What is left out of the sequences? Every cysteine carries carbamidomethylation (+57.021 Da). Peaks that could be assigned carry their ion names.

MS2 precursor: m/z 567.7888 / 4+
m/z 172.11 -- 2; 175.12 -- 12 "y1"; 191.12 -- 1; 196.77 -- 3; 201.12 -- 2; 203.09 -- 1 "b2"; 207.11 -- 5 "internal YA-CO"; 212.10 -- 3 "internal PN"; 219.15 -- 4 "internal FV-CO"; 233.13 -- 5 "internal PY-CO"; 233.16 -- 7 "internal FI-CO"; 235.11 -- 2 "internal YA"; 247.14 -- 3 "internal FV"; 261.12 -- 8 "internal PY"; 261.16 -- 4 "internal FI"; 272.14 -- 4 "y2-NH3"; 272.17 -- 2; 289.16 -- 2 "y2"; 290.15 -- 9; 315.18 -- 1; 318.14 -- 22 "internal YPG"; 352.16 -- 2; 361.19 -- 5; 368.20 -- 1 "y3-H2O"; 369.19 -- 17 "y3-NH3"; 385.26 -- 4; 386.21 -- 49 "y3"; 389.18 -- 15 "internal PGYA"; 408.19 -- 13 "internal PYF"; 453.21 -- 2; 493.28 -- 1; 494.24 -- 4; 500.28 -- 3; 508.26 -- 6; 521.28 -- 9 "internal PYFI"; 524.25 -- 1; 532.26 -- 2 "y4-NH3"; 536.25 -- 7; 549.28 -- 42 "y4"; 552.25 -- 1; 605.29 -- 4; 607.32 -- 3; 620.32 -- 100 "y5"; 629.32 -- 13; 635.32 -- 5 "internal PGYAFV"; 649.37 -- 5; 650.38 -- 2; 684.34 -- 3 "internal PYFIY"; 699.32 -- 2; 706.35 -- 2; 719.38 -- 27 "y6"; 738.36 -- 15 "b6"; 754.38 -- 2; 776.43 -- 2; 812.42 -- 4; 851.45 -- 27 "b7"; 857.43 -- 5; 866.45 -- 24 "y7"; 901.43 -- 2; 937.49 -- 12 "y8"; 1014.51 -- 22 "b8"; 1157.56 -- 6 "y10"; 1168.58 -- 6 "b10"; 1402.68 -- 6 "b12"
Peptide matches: {"MAKPYFIYPGYAFVAYPNR": "secure"}
Chemical formula: C112H154N24O25S | Precursor mass error: +1.0 ppm | Bonds covered: 14 of 18 | Taxon: Sordaria macrospora

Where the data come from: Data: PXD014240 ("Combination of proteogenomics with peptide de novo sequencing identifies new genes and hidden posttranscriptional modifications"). The specimen is from Sordaria macrospora. Cleaved with trypsin.